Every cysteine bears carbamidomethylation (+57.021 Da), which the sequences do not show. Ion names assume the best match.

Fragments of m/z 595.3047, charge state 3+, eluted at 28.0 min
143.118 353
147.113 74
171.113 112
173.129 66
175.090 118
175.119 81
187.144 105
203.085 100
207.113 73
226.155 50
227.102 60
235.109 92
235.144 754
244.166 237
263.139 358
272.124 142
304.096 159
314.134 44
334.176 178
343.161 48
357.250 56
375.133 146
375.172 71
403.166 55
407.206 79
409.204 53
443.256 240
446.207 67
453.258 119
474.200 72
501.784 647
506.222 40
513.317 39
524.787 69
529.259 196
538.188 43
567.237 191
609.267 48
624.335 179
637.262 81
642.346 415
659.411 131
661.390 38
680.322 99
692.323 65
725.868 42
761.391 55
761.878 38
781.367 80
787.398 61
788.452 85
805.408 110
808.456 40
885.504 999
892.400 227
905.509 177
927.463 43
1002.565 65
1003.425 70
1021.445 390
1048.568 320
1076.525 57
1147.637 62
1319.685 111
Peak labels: y1 147.113; AM-CO internal 175.090; AM internal 203.085; YA-CO internal 207.113; y2-H2O 226.155; PE internal 227.102; YA internal 235.109; a2 235.144; y2 244.166; b2 263.139; GDV internal 272.124; MGD internal 304.096; PES internal 314.134; b3 334.176; y3 357.250; AMGD internal 375.133; MGDV internal 403.166; y8++ 443.256; y9++ 524.787; PESSK internal 529.259; a6 609.267; b6 637.262; PESSKL internal 642.346; y6 659.411; y13++ 725.868; y14++ 761.391; y7 788.452; y8 885.504; y9 1048.568; y10 1147.637; y12 1319.685
Peptide candidates:
- VYAMGDVYPESSKLPK | 0.99
Bond coverage: 11 of 15 | Observed mass: 1782.892 Da
Further peaks fit a co-eluting peptide: TSPPFGIVSGTK (2+, m/z 595.83): y7 661.390; y8 808.456; y9 905.509; y10 1002.565

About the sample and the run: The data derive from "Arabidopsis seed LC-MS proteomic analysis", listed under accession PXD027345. Sample from Arabidopsis thaliana. Experimental condition: strain: Columbia-0; material: germinating seeds; genotype: wild type; extract: total protein, chloroform/methanol precipitation, tryptic digest. The digest was prepared with trypsin. Precursors were fragmented using HCD; instrument: Q Exactive HF.